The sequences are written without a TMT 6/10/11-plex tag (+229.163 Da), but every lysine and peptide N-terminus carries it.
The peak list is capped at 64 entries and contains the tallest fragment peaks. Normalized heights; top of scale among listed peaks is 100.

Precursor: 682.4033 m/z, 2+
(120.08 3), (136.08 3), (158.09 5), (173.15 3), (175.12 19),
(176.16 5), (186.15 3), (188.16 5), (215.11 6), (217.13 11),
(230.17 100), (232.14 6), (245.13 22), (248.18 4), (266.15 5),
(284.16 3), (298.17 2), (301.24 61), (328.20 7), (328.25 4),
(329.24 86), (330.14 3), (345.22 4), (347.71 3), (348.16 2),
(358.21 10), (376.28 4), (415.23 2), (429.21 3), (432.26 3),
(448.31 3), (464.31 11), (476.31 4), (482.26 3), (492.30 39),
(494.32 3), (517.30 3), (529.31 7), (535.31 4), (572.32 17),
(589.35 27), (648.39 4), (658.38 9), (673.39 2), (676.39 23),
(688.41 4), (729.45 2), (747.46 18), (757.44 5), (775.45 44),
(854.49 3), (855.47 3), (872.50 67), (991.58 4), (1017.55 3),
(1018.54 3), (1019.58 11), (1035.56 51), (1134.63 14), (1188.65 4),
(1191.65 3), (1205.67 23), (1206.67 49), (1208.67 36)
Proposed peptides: {"VYPSVPFIGR": "99%"}
PTMs: only the fixed ones
Molecular formula: C63[13C]4H103N14[15N]O15
Calculated monoisotopic mass: 1362.7863 Da
Error: +4.2 ppm
Cleavages seen: 8 of 9
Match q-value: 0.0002
Order not shown by the fragments: P3-S4
Matched peaks:
(120.08 3) <F immonium>, (136.08 3) <Y immonium>, (158.09 5) <y(1)-NH3>, (173.15 3) <none>, (175.12 19) <y(1)>,
(176.16 5) <none>, (186.15 3) <none>, (188.16 5) <none>, (215.11 6) <y(2)-NH3>, (217.13 11) <int. PF-CO>,
(230.17 100) <whole tag>, (232.14 6) <y(2)>, (245.13 22) <int. PF>, (248.18 4) <none>, (266.15 5) <int. PSV-H2O>,
(284.16 3) <int. PSV>, (298.17 2) <none>, (301.24 61) <a(1)>, (328.20 7) <y(3)-NH3>, (328.25 4) <none>,
(329.24 86) <b(1)>, (330.14 3) <int. YPS-H2O>, (345.22 4) <y(3)>, (347.71 3) <none>, (348.16 2) <int. YPS>,
(358.21 10) <int. PFI>, (376.28 4) <none>, (415.23 2) <int. PFIG>, (429.21 3) <none>, (432.26 3) <none>,
(448.31 3) <none>, (464.31 11) <a(2)>, (476.31 4) <none>, (482.26 3) <none>, (492.30 39) <b(2)>,
(494.32 3) <none>, (517.30 3) <none>, (529.31 7) <none>, (535.31 4) <none>, (572.32 17) <y(5)-NH3>,
(589.35 27) <none>, (648.39 4) <a(4)>, (658.38 9) <b(4)-H2O>, (673.39 2) <prec-H2O 2+>, (676.39 23) <b(4)>,
(688.41 4) <y(6)>, (729.45 2) <none>, (747.46 18) <a(5)>, (757.44 5) <b(5)-H2O>, (775.45 44) <b(5)>,
(854.49 3) <none>, (855.47 3) <y(8)-NH3>, (872.50 67) <b(6)>, (991.58 4) <a(7)>, (1017.55 3) <y(9)-H2O>,
(1018.54 3) <y(9)-NH3>, (1019.58 11) <b(7)>, (1035.56 51) <y(9)>, (1134.63 14) <none>, (1188.65 4) <none>,
(1191.65 3) <none>, (1205.67 23) <none>, (1206.67 49) <none>, (1208.67 36) <none>

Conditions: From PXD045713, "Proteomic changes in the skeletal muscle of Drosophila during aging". Organism: Drosophila melanogaster. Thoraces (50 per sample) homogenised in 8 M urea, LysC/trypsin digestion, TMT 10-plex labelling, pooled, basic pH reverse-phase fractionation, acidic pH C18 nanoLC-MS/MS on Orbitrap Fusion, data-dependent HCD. Experimental condition: run type: fraction series; strain: w1118; material: thorax (skeletal muscle), male; mixed conditions: age 1 week and 8 weeks; fraction: 10. enzyme=trypsin. The measurements used Orbitrap Fusion as the mass spectrometer and HCD for fragmentation.